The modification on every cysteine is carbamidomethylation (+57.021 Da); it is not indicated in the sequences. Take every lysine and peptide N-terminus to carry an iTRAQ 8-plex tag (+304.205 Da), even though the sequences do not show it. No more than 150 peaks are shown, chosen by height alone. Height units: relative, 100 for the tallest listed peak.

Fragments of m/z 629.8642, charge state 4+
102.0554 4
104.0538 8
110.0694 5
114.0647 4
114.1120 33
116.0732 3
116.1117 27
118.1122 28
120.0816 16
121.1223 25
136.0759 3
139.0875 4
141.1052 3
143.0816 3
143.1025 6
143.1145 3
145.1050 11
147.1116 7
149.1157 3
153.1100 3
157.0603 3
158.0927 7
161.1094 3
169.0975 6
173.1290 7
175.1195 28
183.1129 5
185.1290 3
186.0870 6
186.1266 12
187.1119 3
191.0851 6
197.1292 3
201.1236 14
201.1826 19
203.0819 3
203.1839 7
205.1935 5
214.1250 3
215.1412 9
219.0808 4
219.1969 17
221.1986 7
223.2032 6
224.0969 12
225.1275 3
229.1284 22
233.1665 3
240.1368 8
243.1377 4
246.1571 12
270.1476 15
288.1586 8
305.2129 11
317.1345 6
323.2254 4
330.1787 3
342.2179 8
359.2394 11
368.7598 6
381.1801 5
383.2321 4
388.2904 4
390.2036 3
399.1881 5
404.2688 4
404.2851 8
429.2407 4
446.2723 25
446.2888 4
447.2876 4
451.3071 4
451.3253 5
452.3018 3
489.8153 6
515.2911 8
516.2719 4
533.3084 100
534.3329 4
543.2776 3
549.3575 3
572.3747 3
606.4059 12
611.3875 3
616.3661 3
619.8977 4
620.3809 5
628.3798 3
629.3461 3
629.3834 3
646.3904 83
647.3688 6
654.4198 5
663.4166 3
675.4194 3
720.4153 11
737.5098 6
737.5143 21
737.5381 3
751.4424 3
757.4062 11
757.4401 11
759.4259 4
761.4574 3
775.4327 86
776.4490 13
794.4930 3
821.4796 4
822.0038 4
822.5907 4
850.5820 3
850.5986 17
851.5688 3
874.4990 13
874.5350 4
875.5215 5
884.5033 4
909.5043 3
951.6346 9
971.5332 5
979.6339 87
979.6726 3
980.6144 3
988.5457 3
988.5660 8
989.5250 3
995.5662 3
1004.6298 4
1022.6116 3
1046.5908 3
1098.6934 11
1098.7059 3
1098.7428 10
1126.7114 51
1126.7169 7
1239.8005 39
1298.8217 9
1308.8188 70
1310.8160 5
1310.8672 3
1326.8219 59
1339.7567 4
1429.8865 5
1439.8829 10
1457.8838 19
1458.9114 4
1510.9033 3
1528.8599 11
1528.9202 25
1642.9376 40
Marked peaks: 102.0554 is immonium E, 104.0538 is immonium M, 114.1120 is reporter, 116.1117 is reporter, 118.1122 is reporter, 121.1223 is reporter, 158.0927 is y1-NH3, 173.1290 is int(LS-CO), 175.1195 is y1, 183.1129 is int(LS-H2O), 185.1290 is int(LA), 186.0870 is int(AN), 191.0851 is int(SM-CO), 201.1236 is int(LS), 219.0808 is int(SM), 229.1284 is y2-NH3, 246.1571 is y2, 270.1476 is int(LSS-H2O), 288.1586 is int(LSS), 305.2129 is tag ion, 342.2179 is y3-NH3, 359.2394 is y3, 390.2036 is int(LEF), 429.2407 is y4-NH3, 446.2723 is y4, 515.2911 is y5-H2O, 516.2719 is y5-NH3, 533.3084 is y5, 611.3875 is b5-H2O^2, 646.3904 is y6, 737.5143 is b1, 775.4327 is y7, 822.5907 is a2, 850.5986 is b2, 874.4990 is y8, 951.6346 is a3, 971.5332 is y9-NH3, 979.6339 is b3, 988.5457 is y9, 1126.7114 is b4, 1239.8005 is b5, 1308.8188 is b6-H2O, 1326.8219 is b6, 1457.8838 is b7, 1510.9033 is b8-H2O, 1528.9202 is b8, 1642.9376 is b9
Proposed peptides:
- KLEFLSMANVELSSLAR, 99%
PTMs: only the fixed ones
Chemical formula: C98[13C]14H190N28[15N]2O32S
Bond coverage: 16 of 16
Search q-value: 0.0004
Protein: Acidic leucine-rich nuclear phosphoprotein 32 family member (ANP32E, A0ABI8ABQ6)
Residues: 43-59
Species: Felis catus

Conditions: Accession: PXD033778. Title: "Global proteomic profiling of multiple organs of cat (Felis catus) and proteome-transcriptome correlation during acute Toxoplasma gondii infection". Source species: Felis catus. Sample conditions: time: 7 days post-infection. Proteolytic enzyme: trypsin. The experiment used TripleTOF 5600 as its mass spectrometer.